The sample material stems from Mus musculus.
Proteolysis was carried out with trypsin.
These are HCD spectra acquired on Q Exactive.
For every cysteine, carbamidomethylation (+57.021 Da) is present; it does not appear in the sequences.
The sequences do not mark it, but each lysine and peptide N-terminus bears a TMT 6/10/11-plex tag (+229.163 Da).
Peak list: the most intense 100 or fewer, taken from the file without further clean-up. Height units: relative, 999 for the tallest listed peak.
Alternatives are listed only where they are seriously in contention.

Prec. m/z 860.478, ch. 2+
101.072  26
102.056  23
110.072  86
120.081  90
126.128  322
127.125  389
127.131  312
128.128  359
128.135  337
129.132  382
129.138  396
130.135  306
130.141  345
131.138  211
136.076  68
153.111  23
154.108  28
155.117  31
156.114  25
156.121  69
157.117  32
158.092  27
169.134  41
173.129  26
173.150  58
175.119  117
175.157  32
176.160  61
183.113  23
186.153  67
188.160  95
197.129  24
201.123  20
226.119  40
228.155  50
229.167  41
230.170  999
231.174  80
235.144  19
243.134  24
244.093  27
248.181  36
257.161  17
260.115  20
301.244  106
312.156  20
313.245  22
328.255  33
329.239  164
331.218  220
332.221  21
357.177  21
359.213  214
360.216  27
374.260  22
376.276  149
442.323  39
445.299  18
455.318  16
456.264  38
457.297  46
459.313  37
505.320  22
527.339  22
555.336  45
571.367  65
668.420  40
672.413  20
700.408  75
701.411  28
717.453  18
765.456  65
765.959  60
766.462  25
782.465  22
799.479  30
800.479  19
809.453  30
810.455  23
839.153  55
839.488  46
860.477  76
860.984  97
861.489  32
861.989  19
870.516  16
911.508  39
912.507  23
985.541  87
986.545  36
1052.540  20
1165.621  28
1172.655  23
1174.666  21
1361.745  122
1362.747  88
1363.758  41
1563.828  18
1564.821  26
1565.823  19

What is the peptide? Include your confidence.
EPVLNEISATYVR (firm, 99%)

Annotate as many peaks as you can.
y1 +R = 175.12; y7 = 809.45; y9 +NE = 1052.54; y10 +L = 1165.62; y12 +PV = 1361.75; b1 +E = 359.21; b2 +P = 456.26; b3 +V = 555.34; b4 +L = 668.42; b5 +N = 782.47; b6 +E = 911.51; y1-NH3 = 158.09; y2-NH3 = 257.16; a1 = 331.22; a3 = 527.34; precursor^2 = 860.48; LNE internal = 357.18; imm(E) = 102.06; imm(Y) = 136.08; intact tag = 230.17; reporter ion = 126.13; reporter ion = 127.13; reporter ion = 127.13; reporter ion = 128.13; reporter ion = 128.14; reporter ion = 129.13; reporter ion = 129.14; reporter ion = 130.14; reporter ion = 130.14; reporter ion = 131.14; intact tag 13C = 231.17; a1 13C = 332.22; b1 13C = 360.22; y7 13C = 810.46; precursor^2 13C = 860.98; precursor^2 13C2 = 861.49; precursor^2 13C3 = 861.99; b6 13C = 912.51; y12 13C = 1362.75; y12 13C2 = 1363.76

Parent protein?
Nicotinamide/nicotinic acid mononucleotide adenylyltransferase 3 (Nmnat3, Q99JR6), residues 193 to 205.